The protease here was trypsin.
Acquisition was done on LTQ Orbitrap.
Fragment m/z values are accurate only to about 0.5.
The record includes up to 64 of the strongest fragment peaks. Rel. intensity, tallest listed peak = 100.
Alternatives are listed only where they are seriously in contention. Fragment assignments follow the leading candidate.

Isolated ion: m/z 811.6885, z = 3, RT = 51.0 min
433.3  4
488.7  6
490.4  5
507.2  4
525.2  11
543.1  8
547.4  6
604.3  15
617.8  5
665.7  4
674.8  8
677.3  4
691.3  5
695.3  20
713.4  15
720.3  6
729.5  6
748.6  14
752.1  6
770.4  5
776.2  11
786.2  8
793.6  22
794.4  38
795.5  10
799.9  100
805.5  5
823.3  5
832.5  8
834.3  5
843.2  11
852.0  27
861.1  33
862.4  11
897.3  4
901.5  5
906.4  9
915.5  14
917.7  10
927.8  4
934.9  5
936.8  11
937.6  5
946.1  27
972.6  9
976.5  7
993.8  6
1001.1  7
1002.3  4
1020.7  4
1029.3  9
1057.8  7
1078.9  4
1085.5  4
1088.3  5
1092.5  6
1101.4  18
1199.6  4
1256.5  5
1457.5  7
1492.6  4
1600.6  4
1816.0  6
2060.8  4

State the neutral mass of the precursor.
Neutral mass: 2432.044 Da; formula: (m/z − 1.00728) × 3.

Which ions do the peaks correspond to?
433.3 (y5) | 490.4 (y6 +G) | 547.4 (y7 +G) | 604.3 (y8 +G) | 691.3 (y9 +S) | 805.5 (y11 +GG) | 862.4 (y12 +G) | 976.5 (y14 +GG) | 488.7 (y14(2+)) | 617.8 (y18(2+)) | 674.8 (y20(2+) +GG) | 1492.6 (y22 +GS) | 832.5 (y25(2+) +GGG) | 861.1 (y26(2+) +G) | 917.7 (y27(2+) +L) | 946.1 (y28(2+) +G) | 1088.3 (y32(2+)) | 713.4 (b10) | 770.4 (b11 +G) | 1085.5 (b16) | 1199.6 (b18 +GG) | 1256.5 (b19 +G) | 729.5 (b22(2+) +GGS) | 843.2 (b26(2+)) | 915.5 (b28(2+) +GS) | 972.6 (b30(2+) +GG) | 1001.1 (b31(2+) +G) | 1029.3 (b32(2+) +G) | 1101.4 (b34(2+) +GS) | 901.5 (y13-H2O) | 852.0 (y26-H2O(2+)) | 525.2 (b8-H2O) | 695.3 (b10-H2O) | 720.3 (b22-H2O(2+)) | 906.4 (b28-H2O(2+)) | 934.9 (b29-H2O(2+)) | 1020.7 (b32-H2O(2+)) | 1092.5 (b34-H2O(2+))

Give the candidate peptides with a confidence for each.
GGGSGGGLGLGGGGGSGGGGGSGGGGGSGGGGGSGR (confident)

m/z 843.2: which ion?
mz=843.2; ion=b26(2+); description=the first 26 residues (GGGSGGGLGLGGGGGSGGGGGSGGGG), charge 2+

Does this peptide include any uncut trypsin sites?
None.

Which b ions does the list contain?
b10, b11, b16, b18, b19, b22, b26, b28, b30, b31, b32 and b34.

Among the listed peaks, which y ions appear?
y5, y6, y7, y8, y9, y11, y12, y14, y18, y20, y22, y25, y26, y27, y28 and y32.